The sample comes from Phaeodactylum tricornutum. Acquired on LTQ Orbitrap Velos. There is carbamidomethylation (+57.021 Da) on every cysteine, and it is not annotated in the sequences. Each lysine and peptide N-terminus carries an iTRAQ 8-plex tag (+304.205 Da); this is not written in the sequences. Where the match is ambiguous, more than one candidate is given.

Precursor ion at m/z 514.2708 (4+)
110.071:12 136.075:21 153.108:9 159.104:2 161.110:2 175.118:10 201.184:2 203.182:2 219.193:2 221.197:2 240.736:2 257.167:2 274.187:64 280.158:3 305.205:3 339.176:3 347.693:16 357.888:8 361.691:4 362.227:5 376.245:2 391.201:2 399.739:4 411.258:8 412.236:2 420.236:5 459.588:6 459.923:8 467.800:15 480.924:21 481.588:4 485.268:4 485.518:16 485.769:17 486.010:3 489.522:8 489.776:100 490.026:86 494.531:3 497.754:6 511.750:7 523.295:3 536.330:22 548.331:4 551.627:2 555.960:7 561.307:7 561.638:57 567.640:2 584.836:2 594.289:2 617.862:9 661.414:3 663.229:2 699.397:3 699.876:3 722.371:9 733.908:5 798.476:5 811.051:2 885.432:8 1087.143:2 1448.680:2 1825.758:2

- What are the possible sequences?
  GQS[Phospho]YYHIKDVR (near certain)

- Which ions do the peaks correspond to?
  Imm-H (110.071), Imm-Y (136.075), y1 (175.118), y2 (274.187), y6^3 (357.888), b1 (362.227), y4^2 (411.258), y7^3 (412.236), y5^2 (467.800), p-H3PO4^4 (489.776), p-H3PO4^4 isotope (490.026), b6-H3PO4^2 (511.750), y6^2 (536.330), internal-KD (548.331), b8^3 (555.960), b9^3 (594.289), y7^2 (617.862), internal-IKD (661.414), y8^2 (699.397), b4-H3PO4 (722.371), y9-H3PO4^2 (733.908), internal-HIKD (798.476), b5-H3PO4 (885.432)

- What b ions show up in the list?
  b1, b8 and b9.

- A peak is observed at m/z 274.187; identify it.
  The peak at m/z 274.187 is y2: the last 2 residues (VR), charge 1+.

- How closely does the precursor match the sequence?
  Error -3.2 ppm vs. calculated m/z 514.2725.

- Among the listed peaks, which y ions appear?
  y1, y2, y4, y5, y6, y7 and y8.